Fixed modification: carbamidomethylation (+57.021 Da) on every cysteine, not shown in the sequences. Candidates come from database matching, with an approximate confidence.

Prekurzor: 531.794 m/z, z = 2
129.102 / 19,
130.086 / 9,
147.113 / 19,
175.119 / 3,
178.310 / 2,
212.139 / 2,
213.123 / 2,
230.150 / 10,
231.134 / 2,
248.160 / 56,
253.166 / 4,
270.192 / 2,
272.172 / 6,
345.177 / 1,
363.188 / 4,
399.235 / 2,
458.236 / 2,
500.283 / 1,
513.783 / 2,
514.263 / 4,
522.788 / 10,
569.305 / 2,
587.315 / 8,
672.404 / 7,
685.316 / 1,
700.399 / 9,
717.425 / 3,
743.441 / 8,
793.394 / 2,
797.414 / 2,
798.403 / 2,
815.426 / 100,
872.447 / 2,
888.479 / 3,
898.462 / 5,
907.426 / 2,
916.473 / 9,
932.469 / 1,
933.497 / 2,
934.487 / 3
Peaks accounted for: 147.113 (y1), 248.160 (y2), 363.188 (y3), 793.394 (y7), 270.192 (b2), 399.235 (b3), 500.283 (b4), 587.315 (b5), 700.399 (b6), 815.426 (b7), 916.473 (b8), 129.102 (y1-H2O), 130.086 (y1-NH3), 230.150 (y2-H2O), 231.134 (y2-NH3), 345.177 (y3-H2O), 932.469 (y8-NH3), 253.166 (b2-NH3), 569.305 (b5-H2O), 797.414 (b7-H2O), 798.403 (b7-NH3), 898.462 (b8-H2O), 672.404 (a6), 888.479 (a8), 522.788 (parent-H2O++)
Sequence: IRETSLDTK, probability 99%
Modified residues: none
Theoretical neutral mass: 1061.5717 Da
Matched intensity: 87%
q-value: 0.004
Taxon: Homo sapiens
Precursor neutral mass: 1061.573 Da
Residues whose order the peaks leave open: I1-R2

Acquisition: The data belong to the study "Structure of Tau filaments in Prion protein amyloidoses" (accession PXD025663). The sample was sourced from Homo sapiens. Recorded for this sample: material: frontal cortex; clinical group: Alzheimer disease; extract: sarkosyl-insoluble Tau fraction. Protein cleavage by trypsin. Fragmentation was carried out by HCD, with Orbitrap Fusion Lumos as the instrument.